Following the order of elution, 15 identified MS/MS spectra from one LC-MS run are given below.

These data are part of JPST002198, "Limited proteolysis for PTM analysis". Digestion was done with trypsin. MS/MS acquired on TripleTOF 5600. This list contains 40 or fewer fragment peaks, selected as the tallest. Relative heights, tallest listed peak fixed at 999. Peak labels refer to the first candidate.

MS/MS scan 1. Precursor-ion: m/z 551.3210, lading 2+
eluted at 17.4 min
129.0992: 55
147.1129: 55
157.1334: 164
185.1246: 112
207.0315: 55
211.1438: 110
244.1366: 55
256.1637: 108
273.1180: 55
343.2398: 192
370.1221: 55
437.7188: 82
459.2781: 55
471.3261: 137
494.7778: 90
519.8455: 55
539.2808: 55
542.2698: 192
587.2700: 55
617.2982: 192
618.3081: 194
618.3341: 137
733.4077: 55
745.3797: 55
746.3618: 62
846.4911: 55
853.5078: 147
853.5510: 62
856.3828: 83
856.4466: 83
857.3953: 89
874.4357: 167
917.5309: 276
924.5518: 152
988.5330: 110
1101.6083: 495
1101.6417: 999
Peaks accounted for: 147.1129 is y1 +K; 343.2398 is y3 +PV; 471.3261 is y4 +K; 846.4911 is y7 +LM[Oxidation]D; 988.5330 is y9 +AA; 494.7778 is y9^2+; 256.1637 is b3 +IAA; 856.4466 is b8; 853.5078 is y8-CH4SO; 924.5518 is y9-CH4SO; 157.1334 is a2
Proposed sequence: IAALM[Oxidation]DKPVK, confident
Share of listed intensity explained: 25%
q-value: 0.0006
Species: Escherichia coli
Neutral mass: 1100.627 Da

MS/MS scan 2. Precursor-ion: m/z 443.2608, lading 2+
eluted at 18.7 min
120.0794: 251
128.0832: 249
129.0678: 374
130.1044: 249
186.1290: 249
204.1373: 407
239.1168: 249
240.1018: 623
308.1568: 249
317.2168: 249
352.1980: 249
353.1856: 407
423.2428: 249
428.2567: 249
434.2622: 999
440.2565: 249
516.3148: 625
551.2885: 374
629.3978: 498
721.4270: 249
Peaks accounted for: 204.1373 is y2 +GK; 317.2168 is y3 +L; 516.3148 is y5 +AQ; 629.3978 is y6 +L; 428.2567 is y4-NH3; 239.1168 is b2-H2O; 240.1018 is b2-NH3; 352.1980 is b3-H2O; 353.1856 is b3-NH3; 423.2428 is b4-H2O; 551.2885 is b5-H2O; 434.2622 is prec-H2O^2+
Proposed sequence: QQLAQLGK, confident
Share of listed intensity explained: 71%
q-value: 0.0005
Species: Escherichia coli
Neutral mass: 884.507 Da

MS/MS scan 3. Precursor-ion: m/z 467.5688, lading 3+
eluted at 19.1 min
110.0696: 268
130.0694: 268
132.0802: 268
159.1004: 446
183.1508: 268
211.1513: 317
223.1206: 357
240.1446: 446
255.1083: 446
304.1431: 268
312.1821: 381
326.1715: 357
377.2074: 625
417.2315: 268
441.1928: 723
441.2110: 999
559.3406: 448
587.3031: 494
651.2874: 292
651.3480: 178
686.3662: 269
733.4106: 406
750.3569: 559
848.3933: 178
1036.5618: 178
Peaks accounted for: 651.2874 is y5; 750.3569 is y6 +V; 304.1431 is b2 +M[Oxidation]R; 651.3480 is b5 +HPL; 326.1715 is b5^2+; 240.1446 is b2-CH4SO; 110.0696 is imm H
Proposed sequence: M[Oxidation]RHPLVM[Oxidation]GNWK, fairly confident
Share of listed intensity explained: 24%
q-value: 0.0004
Species: Escherichia coli
Neutral mass: 1399.685 Da

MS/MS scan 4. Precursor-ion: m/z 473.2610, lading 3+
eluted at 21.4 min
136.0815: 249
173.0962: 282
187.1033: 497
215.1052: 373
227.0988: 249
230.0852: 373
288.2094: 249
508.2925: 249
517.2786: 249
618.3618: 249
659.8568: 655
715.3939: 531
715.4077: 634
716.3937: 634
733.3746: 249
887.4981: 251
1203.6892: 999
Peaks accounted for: 517.2786 is y8^2+; 1203.6892 is y10 +VA; 659.8568 is y11^2+ +D; 215.1052 is b2 +VD; 887.4981 is y7-NH3
Proposed sequence: VDVAEQQKYPLK, fairly confident
Share of listed intensity explained: 36%
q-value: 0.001
Species: Escherichia coli
Neutral mass: 1416.761 Da

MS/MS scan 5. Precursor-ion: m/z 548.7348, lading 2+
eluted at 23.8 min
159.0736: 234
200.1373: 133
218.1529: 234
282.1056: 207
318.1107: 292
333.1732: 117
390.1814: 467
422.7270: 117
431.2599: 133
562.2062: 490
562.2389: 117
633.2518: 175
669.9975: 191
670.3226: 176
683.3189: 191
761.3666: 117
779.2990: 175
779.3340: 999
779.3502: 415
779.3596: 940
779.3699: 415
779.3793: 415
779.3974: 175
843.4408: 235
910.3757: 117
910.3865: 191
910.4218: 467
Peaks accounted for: 218.1529 is y2 +AK; 333.1732 is y3 +D; 779.3596 is y7; 390.1814 is y7^2+; 910.3865 is y8 +M; 318.1107 is b3 +GEM; 200.1373 is y2-H2O; 159.0736 is a2; 633.2518 is internal-PSDFDA
Proposed sequence: GEMPSDFDAK, fairly confident
Share of listed intensity explained: 35%
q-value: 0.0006
Species: Escherichia coli
Neutral mass: 1095.455 Da

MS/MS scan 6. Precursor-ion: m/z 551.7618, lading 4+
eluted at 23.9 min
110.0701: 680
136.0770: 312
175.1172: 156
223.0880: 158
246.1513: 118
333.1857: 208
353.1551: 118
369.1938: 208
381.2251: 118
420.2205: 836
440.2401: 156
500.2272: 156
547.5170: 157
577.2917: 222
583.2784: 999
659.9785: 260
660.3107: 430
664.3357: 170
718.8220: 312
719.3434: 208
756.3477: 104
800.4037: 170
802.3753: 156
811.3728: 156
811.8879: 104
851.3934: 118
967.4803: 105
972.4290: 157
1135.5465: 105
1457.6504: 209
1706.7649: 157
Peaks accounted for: 175.1172 is y1 +R; 246.1513 is y2 +A; 333.1857 is y3 +S; 420.2205 is y4 +S; 583.2784 is y5 +Y; 353.1551 is b3 +NTH; 500.2272 is b4 +F; 1135.5465 is b10; 718.8220 is b13^2+ +DAD; 811.3728 is b15^2+ +GQ; 1457.6504 is y14-H2O; 802.3753 is b15-H2O^2+; 110.0701 is imm H; 136.0770 is imm Y
Proposed sequence: NTHFQTVHGLDADGQYSSAR, fairly confident
Share of listed intensity explained: 60%
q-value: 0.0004
Species: Escherichia coli
Neutral mass: 2203.018 Da

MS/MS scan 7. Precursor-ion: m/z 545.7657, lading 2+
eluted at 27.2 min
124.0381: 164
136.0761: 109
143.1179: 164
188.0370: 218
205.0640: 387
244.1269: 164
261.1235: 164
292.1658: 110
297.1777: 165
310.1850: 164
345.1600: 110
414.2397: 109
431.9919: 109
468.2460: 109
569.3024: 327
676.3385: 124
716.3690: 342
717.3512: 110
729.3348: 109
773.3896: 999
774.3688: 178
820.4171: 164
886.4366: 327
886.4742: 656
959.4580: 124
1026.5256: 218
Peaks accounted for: 468.2460 is y4; 569.3024 is y5 +T; 716.3690 is y6 +F; 773.3896 is y7 +G; 886.4742 is y8 +L; 205.0640 is b2 +GM[Oxidation]; 292.1658 is y2-H2O; 136.0761 is imm Y
Proposed sequence: GM[Oxidation]LGFTGTYK, confident
Share of listed intensity explained: 51%
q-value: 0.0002
Species: Escherichia coli
Neutral mass: 1089.517 Da

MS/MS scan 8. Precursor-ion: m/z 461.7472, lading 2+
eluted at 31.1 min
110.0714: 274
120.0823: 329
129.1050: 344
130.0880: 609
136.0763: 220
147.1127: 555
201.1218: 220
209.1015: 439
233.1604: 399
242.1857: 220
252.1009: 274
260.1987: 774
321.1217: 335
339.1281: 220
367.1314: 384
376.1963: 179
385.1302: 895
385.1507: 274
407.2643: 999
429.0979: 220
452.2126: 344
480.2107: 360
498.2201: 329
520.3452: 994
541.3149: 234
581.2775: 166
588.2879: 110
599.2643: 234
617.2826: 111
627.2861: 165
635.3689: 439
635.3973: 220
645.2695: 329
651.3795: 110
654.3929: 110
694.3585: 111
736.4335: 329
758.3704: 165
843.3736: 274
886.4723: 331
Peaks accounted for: 147.1127 is y1 +K; 260.1987 is y2 +L; 407.2643 is y3 +F; 520.3452 is y4 +L; 635.3689 is y5 +D; 736.4335 is y6 +T; 130.0880 is y1-NH3; 242.1857 is y2-H2O; 385.1302 is b4-H2O; 498.2201 is b5-H2O; 758.3704 is b7-H2O; 120.0823 is imm F
Proposed sequence: EGTDLFLK, confident
Share of listed intensity explained: 49%
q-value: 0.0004
Species: Escherichia coli
Neutral mass: 921.480 Da

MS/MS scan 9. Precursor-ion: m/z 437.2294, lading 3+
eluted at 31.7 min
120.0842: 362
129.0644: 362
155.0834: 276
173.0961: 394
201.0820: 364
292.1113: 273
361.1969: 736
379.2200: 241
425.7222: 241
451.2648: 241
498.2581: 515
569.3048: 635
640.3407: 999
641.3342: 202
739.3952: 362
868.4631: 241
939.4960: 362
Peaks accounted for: 361.1969 is y2 +WR; 498.2581 is y3 +H; 569.3048 is y4 +A; 640.3407 is y5 +A; 739.3952 is y6 +V; 868.4631 is y7 +E; 939.4960 is y8 +A; 425.7222 is y7-H2O^2+
Proposed sequence: EQLAEVAAHWR, fairly confident
Share of listed intensity explained: 60%
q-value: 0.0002
Species: Escherichia coli
Neutral mass: 1308.666 Da

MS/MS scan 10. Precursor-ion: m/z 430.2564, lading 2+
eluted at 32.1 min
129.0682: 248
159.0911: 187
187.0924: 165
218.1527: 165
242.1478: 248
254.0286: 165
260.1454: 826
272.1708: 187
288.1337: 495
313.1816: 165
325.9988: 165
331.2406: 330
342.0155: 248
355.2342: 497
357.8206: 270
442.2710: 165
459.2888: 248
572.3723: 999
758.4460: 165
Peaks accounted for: 218.1527 is y2 +AK; 331.2406 is y3 +L; 459.2888 is y4 +Q; 572.3723 is y5 +I; 758.4460 is y6 +W; 288.1337 is b2 +TW; 442.2710 is y4-NH3; 242.1478 is internal-IQ; 355.2342 is internal-IQL; 159.0911 is imm W
Proposed sequence: TWIQLAK, confident
Share of listed intensity explained: 59%
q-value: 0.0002
Species: Escherichia coli
Neutral mass: 858.498 Da

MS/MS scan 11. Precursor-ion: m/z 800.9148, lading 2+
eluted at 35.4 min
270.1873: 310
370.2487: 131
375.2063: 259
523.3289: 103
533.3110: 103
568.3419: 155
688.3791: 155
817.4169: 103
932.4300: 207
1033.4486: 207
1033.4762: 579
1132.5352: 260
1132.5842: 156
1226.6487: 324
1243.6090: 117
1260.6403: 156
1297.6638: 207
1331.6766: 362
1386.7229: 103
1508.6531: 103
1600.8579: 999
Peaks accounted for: 817.4169 is y7; 932.4300 is y8 +D; 1033.4762 is y9 +T; 1132.5352 is y10 +V; 568.3419 is b6; 1226.6487 is b12; 1297.6638 is b13 +A
Proposed sequence: GLVAQVTDEEALAER, fairly confident
Share of listed intensity explained: 36%
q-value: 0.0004
Species: Escherichia coli
Neutral mass: 1599.815 Da

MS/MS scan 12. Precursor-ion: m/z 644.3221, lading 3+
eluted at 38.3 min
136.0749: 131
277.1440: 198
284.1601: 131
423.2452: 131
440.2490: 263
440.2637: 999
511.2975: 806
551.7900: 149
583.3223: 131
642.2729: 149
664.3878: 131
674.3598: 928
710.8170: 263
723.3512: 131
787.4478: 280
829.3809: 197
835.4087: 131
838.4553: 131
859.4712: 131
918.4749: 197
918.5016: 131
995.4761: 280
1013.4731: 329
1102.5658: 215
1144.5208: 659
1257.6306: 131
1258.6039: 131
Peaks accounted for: 440.2637 is y4; 511.2975 is y5 +A; 674.3598 is y6 +Y; 787.4478 is y7 +L; 918.4749 is y8 +M; 1102.5658 is y10 +PS; 551.7900 is y10^2+; 583.3223 is b6; 829.3809 is b8 +MD; 1013.4731 is b10 +PS; 1144.5208 is b11 +M; 995.4761 is b10-H2O; 136.0749 is imm Y
Proposed sequence: VALQGNMDPSMLYAPPAR, fairly confident
Share of listed intensity explained: 71%
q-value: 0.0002
Species: Escherichia coli
Neutral mass: 1929.944 Da

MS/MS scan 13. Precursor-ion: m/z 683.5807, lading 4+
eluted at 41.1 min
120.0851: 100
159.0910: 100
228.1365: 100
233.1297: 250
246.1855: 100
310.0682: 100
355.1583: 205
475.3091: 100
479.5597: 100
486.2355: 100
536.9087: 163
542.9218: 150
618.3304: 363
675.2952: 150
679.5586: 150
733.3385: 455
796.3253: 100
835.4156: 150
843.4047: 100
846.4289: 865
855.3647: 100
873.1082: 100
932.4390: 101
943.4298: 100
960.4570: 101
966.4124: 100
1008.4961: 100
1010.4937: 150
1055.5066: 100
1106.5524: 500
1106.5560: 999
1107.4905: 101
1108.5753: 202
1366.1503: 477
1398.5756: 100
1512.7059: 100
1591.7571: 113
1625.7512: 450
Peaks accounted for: 246.1855 is y2 +VK; 618.3304 is y5 +GEW; 733.3385 is y6 +D; 846.4289 is y7 +I; 1106.5524 is y9 +PY; 796.3253 is b7; 1625.7512 is b14; 943.4298 is b16^2+ +PY; 1366.1503 is prec^2+; 675.2952 is internal-PYIDGE; 159.0910 is imm W
Proposed sequence: NNDTVHDFTKDPIQPYIDGEWVK, fairly confident
Share of listed intensity explained: 46%
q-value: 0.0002
Species: Escherichia coli
Neutral mass: 2730.294 Da

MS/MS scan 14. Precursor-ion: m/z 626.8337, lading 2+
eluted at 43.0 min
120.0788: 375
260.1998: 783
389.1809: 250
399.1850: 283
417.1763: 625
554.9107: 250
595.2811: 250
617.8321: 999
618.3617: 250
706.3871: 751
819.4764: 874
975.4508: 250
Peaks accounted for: 260.1998 is y2 +LK; 706.3871 is y6; 819.4764 is y7 +L; 417.1763 is b4-NH3; 975.4508 is b9-H2O; 617.8321 is prec-H2O^2+; 120.0788 is imm F
Proposed sequence: QTGFLTVMDLK, fairly confident
Share of listed intensity explained: 78%
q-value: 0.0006
Species: Escherichia coli
Neutral mass: 1251.653 Da

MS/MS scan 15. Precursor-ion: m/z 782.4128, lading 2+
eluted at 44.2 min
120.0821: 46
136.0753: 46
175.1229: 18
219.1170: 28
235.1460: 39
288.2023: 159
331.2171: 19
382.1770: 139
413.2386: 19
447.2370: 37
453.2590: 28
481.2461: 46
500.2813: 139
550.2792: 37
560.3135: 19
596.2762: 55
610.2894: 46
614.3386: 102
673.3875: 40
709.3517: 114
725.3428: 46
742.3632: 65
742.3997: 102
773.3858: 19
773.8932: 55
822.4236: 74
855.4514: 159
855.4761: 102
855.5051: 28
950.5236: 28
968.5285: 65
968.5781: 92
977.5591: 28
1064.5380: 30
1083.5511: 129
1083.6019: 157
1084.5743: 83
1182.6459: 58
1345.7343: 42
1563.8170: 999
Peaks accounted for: 288.2023 is y2 +IR; 500.2813 is y4 +PD; 855.4761 is y7 +LQN; 1182.6459 is y10 +VDI; 1345.7343 is y11 +Y; 219.1170 is b2 +FA; 382.1770 is b3 +Y; 481.2461 is b4 +V; 596.2762 is b5 +D; 709.3517 is b6 +I; 822.4236 is b7 +L; 1064.5380 is b9 +QN; 950.5236 is y8-H2O; 773.8932 is prec-NH3^2+; 1563.8170 is prec; 120.0821 is imm F; 136.0753 is imm Y
Proposed sequence: FAYVDILQNPDIR, confident
Share of listed intensity explained: 61%
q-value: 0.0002
Species: Escherichia coli
Neutral mass: 1562.811 Da